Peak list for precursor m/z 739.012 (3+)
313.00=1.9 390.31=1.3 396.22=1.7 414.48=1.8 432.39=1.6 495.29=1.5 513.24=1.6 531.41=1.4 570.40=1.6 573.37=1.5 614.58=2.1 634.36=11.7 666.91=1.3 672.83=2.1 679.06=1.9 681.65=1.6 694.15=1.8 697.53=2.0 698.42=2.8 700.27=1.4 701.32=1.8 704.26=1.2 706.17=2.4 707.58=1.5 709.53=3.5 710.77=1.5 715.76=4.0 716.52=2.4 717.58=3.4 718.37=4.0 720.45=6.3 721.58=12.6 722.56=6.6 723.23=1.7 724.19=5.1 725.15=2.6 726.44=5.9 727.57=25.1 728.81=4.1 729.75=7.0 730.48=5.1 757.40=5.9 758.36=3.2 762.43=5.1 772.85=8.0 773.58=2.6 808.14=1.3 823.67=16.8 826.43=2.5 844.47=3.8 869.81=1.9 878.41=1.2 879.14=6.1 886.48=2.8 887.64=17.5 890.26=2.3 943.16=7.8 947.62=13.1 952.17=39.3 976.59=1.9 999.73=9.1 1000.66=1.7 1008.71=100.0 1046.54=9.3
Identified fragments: 614.58: y9(2+), 772.85: y12(2+) +TSE, 823.67: y13(2+) +T, 887.64: y14(2+) +Q, 952.17: y15(2+) +E, 1008.71: y16(2+) +L, 1046.54: y8-H2O, 999.73: y16-H2O(2+), 698.42: b12-H2O(2+), 947.62: b16-H2O(2+)
Interpretation: AQLEQTTSEYDM[Oxidation]EKLQER
ID confidence: probable
Alternative assignments: -
Backbone bonds with an ion: 6 of 17 | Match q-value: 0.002 | Neutral mass: 2214.014 Da | Order taken from the database: A1-Q2, T7-E9, Y10-R18

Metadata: The study's record names Bathymodiolus thermophilus and Bathymodiolus azoricus. The sample: material: gill tissue. Peptides were generated by digestion with trypsin. Expect fragment mass errors of up to 0.5 m/z.